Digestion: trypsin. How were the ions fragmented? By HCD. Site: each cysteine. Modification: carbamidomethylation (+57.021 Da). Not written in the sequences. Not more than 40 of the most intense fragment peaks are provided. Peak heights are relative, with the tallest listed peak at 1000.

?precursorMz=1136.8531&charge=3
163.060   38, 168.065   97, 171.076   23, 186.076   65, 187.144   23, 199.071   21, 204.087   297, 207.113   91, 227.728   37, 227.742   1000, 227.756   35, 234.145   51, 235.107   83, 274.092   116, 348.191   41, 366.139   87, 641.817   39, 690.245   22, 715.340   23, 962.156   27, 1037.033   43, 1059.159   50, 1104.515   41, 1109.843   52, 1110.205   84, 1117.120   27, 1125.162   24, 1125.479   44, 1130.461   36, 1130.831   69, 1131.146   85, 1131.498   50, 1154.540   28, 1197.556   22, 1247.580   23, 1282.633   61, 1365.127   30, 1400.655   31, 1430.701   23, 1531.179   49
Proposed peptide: AYITCASFTSATESTTAN(+0.98)TFPLLEDHTSENK (low)
Neutral mass: 3407.537 Da
What each peak is: 207.113 = a2 | 235.107 = b2 | 348.191 = b3 | 641.817 = y11^2 | 715.340 = y6 | 1130.831 = precursor-H2O^3 | 1197.556 = y22^2 | 1282.633 = y11 | 1365.127 = y25^2 | 1400.655 = y26^2 | 1531.179 = y28^2